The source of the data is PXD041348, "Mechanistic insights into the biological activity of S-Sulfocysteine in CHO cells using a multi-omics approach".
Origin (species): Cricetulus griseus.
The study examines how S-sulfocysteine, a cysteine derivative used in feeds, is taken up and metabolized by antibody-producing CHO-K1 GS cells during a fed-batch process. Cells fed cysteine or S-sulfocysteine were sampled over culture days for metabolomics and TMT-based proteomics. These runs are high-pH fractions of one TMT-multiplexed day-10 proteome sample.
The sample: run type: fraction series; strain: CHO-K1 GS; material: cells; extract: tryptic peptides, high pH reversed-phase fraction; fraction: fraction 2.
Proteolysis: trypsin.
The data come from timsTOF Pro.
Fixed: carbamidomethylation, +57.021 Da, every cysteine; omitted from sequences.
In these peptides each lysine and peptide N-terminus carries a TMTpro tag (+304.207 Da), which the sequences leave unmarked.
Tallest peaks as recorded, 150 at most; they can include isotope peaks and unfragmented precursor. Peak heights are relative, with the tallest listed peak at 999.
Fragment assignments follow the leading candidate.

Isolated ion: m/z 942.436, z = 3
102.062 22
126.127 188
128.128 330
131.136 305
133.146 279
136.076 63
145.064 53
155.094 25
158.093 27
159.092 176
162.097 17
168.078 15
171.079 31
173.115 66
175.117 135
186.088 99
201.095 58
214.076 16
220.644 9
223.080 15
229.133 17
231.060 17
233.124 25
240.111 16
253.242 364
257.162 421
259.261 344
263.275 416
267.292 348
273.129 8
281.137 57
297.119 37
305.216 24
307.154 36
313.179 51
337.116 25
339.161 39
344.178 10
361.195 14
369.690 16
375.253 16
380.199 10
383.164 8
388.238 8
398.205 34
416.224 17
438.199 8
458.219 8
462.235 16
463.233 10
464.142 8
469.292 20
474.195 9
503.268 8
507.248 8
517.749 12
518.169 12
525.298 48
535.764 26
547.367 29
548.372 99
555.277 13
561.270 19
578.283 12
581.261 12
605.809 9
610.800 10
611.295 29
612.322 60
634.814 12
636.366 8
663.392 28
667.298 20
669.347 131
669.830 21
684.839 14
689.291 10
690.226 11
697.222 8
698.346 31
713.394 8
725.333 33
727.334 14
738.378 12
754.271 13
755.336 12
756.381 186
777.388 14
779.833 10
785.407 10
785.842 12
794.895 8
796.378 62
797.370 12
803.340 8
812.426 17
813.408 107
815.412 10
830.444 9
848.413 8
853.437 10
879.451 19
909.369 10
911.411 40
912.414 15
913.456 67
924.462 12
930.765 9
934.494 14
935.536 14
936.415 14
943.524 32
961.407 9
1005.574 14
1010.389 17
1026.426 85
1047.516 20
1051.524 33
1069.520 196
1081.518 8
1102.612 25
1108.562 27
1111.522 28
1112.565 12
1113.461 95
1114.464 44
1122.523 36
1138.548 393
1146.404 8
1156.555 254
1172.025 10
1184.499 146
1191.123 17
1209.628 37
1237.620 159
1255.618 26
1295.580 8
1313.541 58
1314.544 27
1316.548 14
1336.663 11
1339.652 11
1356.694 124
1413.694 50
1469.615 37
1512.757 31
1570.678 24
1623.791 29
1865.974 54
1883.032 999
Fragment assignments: y1 at 175.117, y2 at 361.195, y4 at 611.295, y5 at 725.333, y6 at 796.378, y7 at 911.411, y8 at 1026.426, y9 at 1113.461, y10 at 1184.499, y11 at 1313.541, y13 at 1469.615, y14 at 1570.678, y14^2 at 785.842, b2 at 525.298, b3 at 612.322, b4 at 669.347, b5 at 756.381, b6 at 813.408, b8 at 1069.520, b9 at 1156.555, b10 at 1255.618, b11 at 1356.694, b12 at 1413.694, b13 at 1512.757, y1-NH3 at 158.093, y2-NH3 at 344.178, b5-H2O at 738.378, b8-H2O at 1051.524, b9-H2O at 1138.548, b10-H2O at 1237.620, b11-NH3 at 1339.652, b14-H2O at 1623.791, a6 at 785.407, prec-H2O^3 at 936.415, immonium Y at 136.076, immonium W at 159.092, tag ion at 305.216, reporter ion at 126.127, reporter ion at 128.128, reporter ion at 131.136, reporter ion at 133.146, y7 M+1 at 912.414, y9 M+1 at 1114.464, y11 M+1 at 1314.544
Peptide call: YGSGSGQQSVTGVEASDDANSYWR (confidence 99%)
Molecular formula: C113[13C]7H178N32[15N]2O45
Calculated mass: 2824.2861 Da
Intensity explained: 45%
Bond coverage: 20 of 23
Measured neutral mass: 2824.286 Da